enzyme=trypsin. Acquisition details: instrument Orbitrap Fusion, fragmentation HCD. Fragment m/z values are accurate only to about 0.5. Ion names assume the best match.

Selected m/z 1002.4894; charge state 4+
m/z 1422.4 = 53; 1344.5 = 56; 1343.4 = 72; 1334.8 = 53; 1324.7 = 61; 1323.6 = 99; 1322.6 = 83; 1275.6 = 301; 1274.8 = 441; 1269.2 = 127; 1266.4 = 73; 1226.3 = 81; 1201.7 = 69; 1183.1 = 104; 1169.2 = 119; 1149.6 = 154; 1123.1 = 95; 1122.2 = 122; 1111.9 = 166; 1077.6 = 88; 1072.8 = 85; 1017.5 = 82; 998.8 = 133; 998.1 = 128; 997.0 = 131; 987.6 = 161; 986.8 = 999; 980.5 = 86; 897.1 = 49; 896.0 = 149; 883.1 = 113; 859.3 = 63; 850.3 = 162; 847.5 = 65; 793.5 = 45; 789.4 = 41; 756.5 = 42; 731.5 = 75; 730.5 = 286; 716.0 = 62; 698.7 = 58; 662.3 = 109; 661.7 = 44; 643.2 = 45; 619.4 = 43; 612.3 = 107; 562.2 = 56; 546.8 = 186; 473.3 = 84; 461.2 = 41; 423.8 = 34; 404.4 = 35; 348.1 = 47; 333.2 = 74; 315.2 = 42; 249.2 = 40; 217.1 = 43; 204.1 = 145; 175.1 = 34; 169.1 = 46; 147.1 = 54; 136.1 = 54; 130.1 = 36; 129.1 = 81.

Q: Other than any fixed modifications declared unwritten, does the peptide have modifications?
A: Yes. What should be reported: oxidation on M1.

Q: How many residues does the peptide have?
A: Length: 35 residues.

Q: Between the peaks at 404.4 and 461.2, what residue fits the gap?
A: The peaks are 56.8 apart, matching glycine (G) with residue mass 57.0.

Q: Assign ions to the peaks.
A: 1274.8 = y24++; 730.5 = b11++; 546.8 = b8++; 1111.9 = b28+++; 850.3 = y24+++; 987.6 = y19-H2O++; 1149.6 = b29+++; 896.0 = y25+++; 204.1 = y2+; 1122.2 = b18++; 883.1 = y17++; 662.3 = b10++; 612.3 = b9++; 1183.1 = b30+++; 1072.8 = b17++; 473.3 = b7++; 1322.6 = b10+; 129.1 = y1-H2O+; 1226.3 = y23++; 333.2 = y3+; 1343.4 = y25++; 562.2 = y6+; 136.1 = imm Y; 147.1 = y1+; 619.4 = y12++; 315.2 = y3-H2O+; 461.2 = y5+; 404.4 = y4+; 423.8 = b6++

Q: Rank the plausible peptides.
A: M[Oxidation]RHYEIVFMVHPDQSEQVPGMIERYTAAITGAEGK, probability 98%

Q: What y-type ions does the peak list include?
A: y1, y2, y3, y4, y5, y6, y12, y17, y23, y24 and y25.

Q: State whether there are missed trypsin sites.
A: 2, located after R2 and R24.